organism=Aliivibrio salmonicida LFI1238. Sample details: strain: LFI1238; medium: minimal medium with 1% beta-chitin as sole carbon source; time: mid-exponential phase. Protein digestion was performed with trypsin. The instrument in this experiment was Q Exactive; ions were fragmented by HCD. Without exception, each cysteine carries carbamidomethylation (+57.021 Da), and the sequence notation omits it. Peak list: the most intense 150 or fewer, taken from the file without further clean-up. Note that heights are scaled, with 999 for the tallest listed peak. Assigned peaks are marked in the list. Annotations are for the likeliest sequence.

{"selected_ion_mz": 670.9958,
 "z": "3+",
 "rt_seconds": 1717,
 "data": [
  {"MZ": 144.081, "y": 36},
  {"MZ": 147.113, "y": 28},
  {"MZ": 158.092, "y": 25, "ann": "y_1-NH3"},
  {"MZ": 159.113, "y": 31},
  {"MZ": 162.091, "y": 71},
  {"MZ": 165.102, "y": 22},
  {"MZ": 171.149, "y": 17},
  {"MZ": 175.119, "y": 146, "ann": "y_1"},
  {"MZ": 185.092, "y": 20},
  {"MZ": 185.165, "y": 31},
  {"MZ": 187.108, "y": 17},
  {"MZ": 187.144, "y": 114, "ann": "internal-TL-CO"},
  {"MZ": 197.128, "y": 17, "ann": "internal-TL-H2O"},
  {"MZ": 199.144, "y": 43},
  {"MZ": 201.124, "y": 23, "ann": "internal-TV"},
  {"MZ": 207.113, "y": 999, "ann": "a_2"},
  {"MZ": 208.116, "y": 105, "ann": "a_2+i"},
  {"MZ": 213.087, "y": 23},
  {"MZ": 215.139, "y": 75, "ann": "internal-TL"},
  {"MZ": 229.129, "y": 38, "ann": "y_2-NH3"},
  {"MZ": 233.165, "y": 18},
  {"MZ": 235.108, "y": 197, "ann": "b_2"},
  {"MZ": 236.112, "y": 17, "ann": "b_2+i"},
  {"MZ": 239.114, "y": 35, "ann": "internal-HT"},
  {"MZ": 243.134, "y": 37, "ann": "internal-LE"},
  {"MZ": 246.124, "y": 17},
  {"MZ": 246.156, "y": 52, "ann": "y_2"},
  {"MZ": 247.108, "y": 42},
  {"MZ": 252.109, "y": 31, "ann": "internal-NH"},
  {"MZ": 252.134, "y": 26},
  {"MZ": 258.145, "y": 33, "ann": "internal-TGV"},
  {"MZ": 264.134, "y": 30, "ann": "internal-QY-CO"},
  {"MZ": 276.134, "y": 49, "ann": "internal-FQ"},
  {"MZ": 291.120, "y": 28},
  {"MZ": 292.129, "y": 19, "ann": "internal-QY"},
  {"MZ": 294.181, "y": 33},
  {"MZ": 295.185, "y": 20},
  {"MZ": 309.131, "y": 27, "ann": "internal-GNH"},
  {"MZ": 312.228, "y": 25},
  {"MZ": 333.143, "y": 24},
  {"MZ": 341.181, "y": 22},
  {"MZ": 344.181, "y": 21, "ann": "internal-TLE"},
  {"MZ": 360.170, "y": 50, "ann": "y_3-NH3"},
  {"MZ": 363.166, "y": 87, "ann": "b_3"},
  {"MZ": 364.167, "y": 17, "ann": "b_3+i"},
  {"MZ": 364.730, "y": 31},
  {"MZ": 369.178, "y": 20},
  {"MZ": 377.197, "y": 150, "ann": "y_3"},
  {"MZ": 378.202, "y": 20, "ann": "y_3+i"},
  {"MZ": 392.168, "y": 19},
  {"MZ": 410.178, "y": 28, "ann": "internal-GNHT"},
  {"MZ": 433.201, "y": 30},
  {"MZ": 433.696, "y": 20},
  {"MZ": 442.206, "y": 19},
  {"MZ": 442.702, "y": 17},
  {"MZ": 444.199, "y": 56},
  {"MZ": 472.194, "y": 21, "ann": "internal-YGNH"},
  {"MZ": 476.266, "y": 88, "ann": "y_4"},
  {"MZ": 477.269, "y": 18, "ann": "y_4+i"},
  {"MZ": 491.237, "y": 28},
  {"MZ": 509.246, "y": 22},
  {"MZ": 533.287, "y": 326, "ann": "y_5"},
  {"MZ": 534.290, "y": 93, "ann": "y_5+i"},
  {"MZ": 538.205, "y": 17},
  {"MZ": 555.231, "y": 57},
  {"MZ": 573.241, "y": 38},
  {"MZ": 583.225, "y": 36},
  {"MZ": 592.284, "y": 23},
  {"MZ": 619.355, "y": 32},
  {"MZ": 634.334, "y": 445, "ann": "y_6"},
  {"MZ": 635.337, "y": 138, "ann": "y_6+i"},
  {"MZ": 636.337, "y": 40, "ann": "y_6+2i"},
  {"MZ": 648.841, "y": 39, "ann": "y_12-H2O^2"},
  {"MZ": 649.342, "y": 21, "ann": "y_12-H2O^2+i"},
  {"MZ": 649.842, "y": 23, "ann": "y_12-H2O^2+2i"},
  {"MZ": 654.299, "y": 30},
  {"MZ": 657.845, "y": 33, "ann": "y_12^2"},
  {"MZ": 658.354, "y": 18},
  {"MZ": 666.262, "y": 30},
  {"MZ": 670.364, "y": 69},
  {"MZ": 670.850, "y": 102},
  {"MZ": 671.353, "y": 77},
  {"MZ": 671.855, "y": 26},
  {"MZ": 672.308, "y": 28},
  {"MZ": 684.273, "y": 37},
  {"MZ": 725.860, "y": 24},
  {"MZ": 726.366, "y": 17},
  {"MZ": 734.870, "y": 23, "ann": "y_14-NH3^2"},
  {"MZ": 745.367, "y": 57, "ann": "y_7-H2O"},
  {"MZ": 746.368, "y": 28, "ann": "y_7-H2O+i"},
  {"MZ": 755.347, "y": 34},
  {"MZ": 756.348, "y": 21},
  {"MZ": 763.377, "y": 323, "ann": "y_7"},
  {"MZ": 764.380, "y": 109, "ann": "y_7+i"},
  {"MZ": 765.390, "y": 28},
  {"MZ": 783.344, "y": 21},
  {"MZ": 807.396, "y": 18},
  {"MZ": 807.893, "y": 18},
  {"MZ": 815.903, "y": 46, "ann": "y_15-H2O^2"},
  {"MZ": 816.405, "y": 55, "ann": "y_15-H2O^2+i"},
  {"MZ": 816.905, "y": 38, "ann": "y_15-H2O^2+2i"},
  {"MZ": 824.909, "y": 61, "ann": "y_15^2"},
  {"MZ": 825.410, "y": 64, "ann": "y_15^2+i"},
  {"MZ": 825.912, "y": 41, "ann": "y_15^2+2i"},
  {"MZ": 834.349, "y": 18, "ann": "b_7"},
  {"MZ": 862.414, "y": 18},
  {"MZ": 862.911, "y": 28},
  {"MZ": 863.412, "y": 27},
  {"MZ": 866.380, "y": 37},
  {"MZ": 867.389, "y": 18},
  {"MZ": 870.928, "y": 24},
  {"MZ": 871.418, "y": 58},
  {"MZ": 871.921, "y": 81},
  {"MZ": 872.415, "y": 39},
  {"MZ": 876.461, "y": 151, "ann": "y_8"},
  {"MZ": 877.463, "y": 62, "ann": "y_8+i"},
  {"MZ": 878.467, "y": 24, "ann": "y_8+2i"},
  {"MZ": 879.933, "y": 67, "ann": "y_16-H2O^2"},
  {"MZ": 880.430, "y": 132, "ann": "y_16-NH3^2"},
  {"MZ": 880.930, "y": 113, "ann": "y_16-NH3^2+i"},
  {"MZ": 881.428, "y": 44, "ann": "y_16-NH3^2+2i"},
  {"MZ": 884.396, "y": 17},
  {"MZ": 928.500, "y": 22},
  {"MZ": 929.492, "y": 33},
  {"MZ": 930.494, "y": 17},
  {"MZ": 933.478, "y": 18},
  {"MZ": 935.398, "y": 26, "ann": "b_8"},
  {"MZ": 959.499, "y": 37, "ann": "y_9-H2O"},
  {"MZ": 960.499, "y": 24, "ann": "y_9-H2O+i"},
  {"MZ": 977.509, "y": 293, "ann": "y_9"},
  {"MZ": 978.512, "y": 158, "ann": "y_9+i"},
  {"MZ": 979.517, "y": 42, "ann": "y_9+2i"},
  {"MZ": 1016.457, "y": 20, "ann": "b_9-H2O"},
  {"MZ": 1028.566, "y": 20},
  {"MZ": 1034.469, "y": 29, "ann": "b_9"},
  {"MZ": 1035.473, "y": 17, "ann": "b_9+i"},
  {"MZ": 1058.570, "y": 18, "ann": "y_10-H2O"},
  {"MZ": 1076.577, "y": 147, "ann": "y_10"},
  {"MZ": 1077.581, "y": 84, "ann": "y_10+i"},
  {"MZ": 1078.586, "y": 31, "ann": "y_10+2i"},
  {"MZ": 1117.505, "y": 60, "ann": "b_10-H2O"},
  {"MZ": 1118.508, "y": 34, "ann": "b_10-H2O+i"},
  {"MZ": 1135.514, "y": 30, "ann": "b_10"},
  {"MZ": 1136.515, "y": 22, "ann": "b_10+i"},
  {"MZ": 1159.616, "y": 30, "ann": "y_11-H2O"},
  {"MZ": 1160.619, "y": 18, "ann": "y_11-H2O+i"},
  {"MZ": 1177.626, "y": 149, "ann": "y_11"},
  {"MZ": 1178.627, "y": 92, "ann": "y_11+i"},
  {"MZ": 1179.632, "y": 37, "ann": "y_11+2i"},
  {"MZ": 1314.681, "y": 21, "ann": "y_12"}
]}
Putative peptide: SFQYGNHTVTLETGVMAR (99%)
PTMs: none
Theoretical neutral mass: 2009.9629 Da
Bond coverage: 14 of 17
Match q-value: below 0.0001
Protein: Polyribonucleotide nucleotidyltransferase (pnp, B6ENE6)
Protein positions: 9-26
Protein's organism: Aliivibrio salmonicida
Precursor neutral mass: 2009.966 Da